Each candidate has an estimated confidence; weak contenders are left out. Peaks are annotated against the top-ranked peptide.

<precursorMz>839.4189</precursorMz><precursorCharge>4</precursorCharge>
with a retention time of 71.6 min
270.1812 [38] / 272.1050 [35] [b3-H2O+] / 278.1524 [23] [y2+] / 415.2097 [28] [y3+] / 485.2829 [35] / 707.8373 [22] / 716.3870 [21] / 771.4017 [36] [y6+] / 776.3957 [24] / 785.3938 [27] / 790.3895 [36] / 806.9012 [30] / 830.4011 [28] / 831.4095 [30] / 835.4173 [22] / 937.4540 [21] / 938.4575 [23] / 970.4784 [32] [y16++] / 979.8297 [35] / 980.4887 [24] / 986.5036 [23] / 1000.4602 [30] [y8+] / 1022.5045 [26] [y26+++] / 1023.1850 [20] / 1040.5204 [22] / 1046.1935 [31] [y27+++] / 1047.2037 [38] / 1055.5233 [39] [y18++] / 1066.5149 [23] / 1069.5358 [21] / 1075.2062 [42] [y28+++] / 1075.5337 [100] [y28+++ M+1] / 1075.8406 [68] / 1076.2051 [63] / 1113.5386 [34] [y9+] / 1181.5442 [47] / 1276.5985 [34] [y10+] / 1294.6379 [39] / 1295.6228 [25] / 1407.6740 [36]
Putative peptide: MSAEDIEKVNKGIGIENIHYLNDGLWHMK
Probability: 0.90
Mods: none; Elemental formula: C148H232N40O45S2; Monoisotopic mass: 3353.6537 Da; Mass error: -2.1 ppm; Intensity explained: 37%; Bonds covered: 11 of 28; Stretches of unproven order: E4-K11, G12-I13, G14-H19, N22-D23, G24-W26, M28-K29

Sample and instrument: The sample is from Homo sapiens. Conditions of this sample: strain: HEK293; material: cell lysate; extract: GFP-Trap affinity pull-down. enzyme=trypsin. Fragment spectra were generated by HCD and measured on Q Exactive HF-X.